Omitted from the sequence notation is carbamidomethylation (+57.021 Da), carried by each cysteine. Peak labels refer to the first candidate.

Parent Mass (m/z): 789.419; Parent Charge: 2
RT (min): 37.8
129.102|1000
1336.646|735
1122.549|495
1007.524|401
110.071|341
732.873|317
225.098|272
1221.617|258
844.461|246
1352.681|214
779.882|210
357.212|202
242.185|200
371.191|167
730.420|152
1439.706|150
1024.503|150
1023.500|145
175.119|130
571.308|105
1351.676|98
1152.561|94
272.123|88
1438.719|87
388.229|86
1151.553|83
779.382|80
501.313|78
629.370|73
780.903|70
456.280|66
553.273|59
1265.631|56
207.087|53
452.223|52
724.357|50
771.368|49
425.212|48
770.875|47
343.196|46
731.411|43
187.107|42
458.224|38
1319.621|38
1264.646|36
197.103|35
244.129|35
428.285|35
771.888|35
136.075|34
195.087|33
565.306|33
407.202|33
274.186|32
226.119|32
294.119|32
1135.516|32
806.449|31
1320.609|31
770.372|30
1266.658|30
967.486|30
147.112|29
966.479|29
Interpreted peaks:
175.119: y1
274.186: y2
388.229: y3
501.313: y4
629.370: y5
730.420: y6
844.461: y7
1007.524: y8
1122.549: y9
1221.617: y10
1336.646: y11
732.873: y12²⁺
242.185: b2
357.212: b3
456.280: b4
571.308: b5
1319.621: y11-NH3
724.357: y12-NH3²⁺
428.285: a4
780.903: precursor-NH3²⁺
244.129: internal KD
343.196: internal KDV
458.224: internal KDVD
136.075: immonium Y
Plausible peptides:
1) IKDVDYNTQLNVR, probability 99%
PTMs: none | Formula: C68H112N20O23 | Calculated mass: 1576.8209 Da | Matched intensity: 49% | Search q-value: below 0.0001 | Order not fixed by the main ion series: none
Looks chimeric with: HSSLQGCQIINYR (2+, m/z 788.39): b2 225.098, b4 425.212, y3 452.223, b5 553.273, y4 565.306, y6 806.449, y7 966.479, y8 1023.500, y9 1151.553, y10 1264.646, y11 1351.676

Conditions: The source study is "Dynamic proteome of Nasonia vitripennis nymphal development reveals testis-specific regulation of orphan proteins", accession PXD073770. The analysed material came from Nasonia vitripennis. Proteins were proteolysed with trypsin. Which instrument? Q Exactive HF.